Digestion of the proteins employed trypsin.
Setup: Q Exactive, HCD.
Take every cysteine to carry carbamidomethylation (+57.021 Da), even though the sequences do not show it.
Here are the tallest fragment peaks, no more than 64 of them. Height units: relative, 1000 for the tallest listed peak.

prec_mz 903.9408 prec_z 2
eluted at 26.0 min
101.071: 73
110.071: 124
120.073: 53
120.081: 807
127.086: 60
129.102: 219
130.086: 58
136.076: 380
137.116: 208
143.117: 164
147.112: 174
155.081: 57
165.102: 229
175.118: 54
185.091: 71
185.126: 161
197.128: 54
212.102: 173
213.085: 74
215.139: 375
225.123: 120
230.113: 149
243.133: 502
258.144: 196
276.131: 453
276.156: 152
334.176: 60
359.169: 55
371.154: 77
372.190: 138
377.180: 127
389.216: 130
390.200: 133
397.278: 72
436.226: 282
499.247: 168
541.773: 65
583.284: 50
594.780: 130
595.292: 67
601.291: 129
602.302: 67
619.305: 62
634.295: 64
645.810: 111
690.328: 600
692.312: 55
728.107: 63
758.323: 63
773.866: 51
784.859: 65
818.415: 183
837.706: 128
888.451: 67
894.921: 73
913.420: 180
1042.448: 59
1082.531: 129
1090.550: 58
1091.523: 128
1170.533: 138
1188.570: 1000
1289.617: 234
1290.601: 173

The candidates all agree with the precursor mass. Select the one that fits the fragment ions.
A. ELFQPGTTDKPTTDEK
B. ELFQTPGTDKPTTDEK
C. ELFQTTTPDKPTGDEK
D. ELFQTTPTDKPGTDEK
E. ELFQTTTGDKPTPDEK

B, ELFQTPGTDKPTTDEK. Series b and y, matched ions: 7 for A, 11 for B, 8 for C, 8 for D and 8 for E.

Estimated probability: 99%
Peak identities: 101.071 -> immonium Q, 120.081 -> immonium F, 127.086 -> int(PG-CO), 129.102 -> y1-H2O+, 130.086 -> y1-NH3+, 147.112 -> y1+, 155.081 -> int(PG), 212.102 -> int(QT-H2O), 215.139 -> a2+, 225.123 -> b2-H2O+, 230.113 -> int(QT), 243.133 -> b2+, 258.144 -> y2-H2O+, 276.131 -> int(FQ), 276.156 -> y2+, 359.169 -> int(FQT-H2O), 371.154 -> int(PGTD), 372.190 -> b3-H2O+, 377.180 -> int(FQT), 389.216 -> int(LFQ), 390.200 -> b3+, 499.247 -> int(PGTDK), 594.780 -> y11++, 601.291 -> b5-H2O+, 619.305 -> b5+, 690.328 -> y6+, 773.866 -> y14-H2O++, 818.415 -> y7+, 894.921 -> prec-H2O++, 1091.523 -> y10+, 1188.570 -> y11+, 1289.617 -> y12+